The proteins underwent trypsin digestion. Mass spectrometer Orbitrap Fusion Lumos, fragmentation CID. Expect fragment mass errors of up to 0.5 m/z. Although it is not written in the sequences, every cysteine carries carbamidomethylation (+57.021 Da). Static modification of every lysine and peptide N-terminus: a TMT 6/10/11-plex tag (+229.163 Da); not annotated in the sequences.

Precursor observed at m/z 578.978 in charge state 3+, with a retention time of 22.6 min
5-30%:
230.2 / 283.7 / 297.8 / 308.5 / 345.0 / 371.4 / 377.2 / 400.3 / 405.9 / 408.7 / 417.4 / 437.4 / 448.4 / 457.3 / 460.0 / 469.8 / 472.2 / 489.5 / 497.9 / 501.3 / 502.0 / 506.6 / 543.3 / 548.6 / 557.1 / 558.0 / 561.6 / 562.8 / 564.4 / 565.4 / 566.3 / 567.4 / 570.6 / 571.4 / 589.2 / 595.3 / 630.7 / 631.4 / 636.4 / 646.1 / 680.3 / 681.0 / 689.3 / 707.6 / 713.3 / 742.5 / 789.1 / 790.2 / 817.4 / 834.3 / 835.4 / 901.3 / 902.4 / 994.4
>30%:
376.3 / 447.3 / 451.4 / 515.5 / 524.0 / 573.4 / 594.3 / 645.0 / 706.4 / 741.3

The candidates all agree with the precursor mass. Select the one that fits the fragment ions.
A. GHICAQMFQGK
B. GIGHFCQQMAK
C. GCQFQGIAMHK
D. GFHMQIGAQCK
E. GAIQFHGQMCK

Best fit: B

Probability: 0.99
Ion assignments:
297.8 b_4++
371.4 b_5++
376.3 y_1
377.2 y_1 iso1
400.3 b_2
408.7 y_5-H2O++
447.3 y_2
448.4 y_2 iso1
451.4 b_6++
457.3 b_3
497.9 y_6++
515.5 b_7++
594.3 b_4
595.3 b_4 iso1
645.0 b_9++
680.3 b_10++
689.3 y_4-NH3
706.4 y_4
707.6 y_4 iso1
741.3 b_5
742.5 b_5 iso1
834.3 y_5
835.4 y_5 iso1
994.4 y_6